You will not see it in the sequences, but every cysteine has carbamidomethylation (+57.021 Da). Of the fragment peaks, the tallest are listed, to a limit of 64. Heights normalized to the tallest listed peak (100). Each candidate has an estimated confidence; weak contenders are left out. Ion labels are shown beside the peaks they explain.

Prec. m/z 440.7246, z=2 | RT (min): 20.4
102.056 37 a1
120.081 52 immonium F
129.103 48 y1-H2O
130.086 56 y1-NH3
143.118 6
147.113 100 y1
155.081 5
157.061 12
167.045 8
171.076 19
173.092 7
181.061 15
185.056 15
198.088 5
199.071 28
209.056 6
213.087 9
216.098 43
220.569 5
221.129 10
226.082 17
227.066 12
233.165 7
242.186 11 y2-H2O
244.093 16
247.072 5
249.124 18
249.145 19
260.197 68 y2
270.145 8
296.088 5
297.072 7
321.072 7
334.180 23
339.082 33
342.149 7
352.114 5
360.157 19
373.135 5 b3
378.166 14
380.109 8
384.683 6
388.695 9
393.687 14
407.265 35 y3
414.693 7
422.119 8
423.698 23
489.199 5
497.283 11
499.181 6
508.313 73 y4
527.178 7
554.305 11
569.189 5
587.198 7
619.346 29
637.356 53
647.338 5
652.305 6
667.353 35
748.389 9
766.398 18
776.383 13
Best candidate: EQDTFLK [likely, 70%]; EDQTFLK [unlikely, 15%]
The order of two neighbouring residues is in doubt.
Measured neutral mass: 879.435 Da

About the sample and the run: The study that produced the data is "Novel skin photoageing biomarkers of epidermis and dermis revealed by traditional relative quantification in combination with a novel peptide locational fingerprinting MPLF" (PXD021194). Taxonomy: Homo sapiens. The proteins were cleaved with trypsin. The instrument in this experiment was Q Exactive.